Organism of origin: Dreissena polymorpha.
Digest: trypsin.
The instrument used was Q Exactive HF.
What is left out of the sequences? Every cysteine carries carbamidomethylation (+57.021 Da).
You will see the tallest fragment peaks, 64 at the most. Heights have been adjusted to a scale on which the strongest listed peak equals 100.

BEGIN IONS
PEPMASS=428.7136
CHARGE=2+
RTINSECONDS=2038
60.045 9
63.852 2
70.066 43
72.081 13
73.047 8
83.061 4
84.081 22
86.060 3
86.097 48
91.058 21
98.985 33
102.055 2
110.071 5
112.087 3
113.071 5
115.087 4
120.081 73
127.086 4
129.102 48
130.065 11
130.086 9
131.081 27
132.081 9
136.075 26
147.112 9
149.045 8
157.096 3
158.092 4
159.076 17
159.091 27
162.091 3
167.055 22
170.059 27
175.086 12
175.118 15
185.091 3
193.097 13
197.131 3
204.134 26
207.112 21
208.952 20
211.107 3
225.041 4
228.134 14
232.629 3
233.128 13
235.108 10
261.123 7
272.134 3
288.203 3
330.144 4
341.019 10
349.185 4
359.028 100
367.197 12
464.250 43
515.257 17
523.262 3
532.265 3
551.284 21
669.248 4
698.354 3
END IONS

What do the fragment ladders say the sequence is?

The precursor at m/z 428.7136, charge 2+, has a neutral mass of 855.413 Da.

y ions read from the C-terminal end; the starting point is water plus a proton (19.018):
y1 147.112: +128.094 = K
y2 204.134: +57.022 = G
y3 367.197: +163.063 = Y
y4 464.250: +97.053 = P
y5 551.284: +87.034 = S
y6 698.354: +147.070 = F
Delta mass, final y ion to intact peptide (MH+): 158.07 = possibly A + S, or G + T

Together the steps give [gap 158.07]FSPYGK, with each open stretch written as its mass.

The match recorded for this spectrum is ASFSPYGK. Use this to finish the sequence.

158.07: AS, 158.069 by calculation
Whole peptide: calculated 855.413 Da, measured 855.413.

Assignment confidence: high
Peak annotations:
120.08 → Imm-F
129.10 → y1-H2O
70.07 → Imm-P
464.25 → y4
131.08 → a2
204.13 → y2
136.08 → Imm-Y
84.08 → Imm-K-NH3
551.28 → y5
159.08 → b2
367.20 → y3
147.11 → y1
60.05 → Imm-S
130.09 → y1-NH3
349.19 → y3-H2O
698.35 → y6
232.63 → y4^2